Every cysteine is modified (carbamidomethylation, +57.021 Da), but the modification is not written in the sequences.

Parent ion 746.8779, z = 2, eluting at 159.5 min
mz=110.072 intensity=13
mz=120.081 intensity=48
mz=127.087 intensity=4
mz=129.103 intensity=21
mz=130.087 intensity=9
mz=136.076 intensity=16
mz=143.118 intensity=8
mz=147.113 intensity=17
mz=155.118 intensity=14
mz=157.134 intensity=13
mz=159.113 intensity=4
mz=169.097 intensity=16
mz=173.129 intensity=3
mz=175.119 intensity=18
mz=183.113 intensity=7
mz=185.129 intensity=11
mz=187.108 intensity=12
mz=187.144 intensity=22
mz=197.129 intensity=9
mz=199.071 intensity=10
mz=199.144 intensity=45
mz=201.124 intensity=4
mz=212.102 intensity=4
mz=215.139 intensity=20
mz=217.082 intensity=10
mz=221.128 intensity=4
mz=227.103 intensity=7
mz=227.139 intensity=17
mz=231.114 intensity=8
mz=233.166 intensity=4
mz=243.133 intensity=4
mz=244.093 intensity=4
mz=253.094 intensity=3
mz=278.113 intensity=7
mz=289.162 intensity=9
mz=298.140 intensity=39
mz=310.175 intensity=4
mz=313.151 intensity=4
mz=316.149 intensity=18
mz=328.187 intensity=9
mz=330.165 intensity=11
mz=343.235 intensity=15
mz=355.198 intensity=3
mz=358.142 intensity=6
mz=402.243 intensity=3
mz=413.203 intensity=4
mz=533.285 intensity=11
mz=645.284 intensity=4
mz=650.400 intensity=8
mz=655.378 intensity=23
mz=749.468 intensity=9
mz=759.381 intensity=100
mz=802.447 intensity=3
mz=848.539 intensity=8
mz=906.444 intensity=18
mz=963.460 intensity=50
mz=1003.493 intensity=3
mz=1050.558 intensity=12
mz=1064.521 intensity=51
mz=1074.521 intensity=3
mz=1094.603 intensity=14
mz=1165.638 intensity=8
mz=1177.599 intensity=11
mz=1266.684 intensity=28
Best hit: VSELTGFPEMLGGR
Probability: 99%
PTMs: none; Elemental formula: C65H105N17O21S; Calculated mass: 1491.7392 Da; Precursor mass error: +1.4 ppm; Protein match: Bifunctional purine biosynthesis protein ATIC (ATIC, P31939); Taxon: Homo sapiens; Measured neutral mass: 1491.741 Da
Fragment annotation:
120.081,immonium F
159.113,a2
169.097,b2-H2O
175.119,y1
187.108,b2
187.144,int LT-CO
197.129,int LT-H2O
199.071,int SE-H2O
215.139,int LT
217.082,int SE
227.103,int PE
243.133,int EL
289.162,y3
298.140,b3-H2O
316.149,b3
330.165,int SEL
358.142,int PEM
402.243,y4
533.285,y5
759.381,y7
906.444,y8
963.460,y9
1064.521,y10
1177.599,y11

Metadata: Taxon: Homo sapiens. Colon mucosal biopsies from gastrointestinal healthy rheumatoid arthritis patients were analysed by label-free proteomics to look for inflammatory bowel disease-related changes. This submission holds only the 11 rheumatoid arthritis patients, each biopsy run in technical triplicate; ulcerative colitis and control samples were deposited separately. Conditions of this sample: material: colon mucosa biopsy; clinical group: rheumatoid arthritis, gastrointestinal healthy; method: label-free LC-MS/MS, Q Exactive Plus, positive DDA. Fragmentation technique: HCD.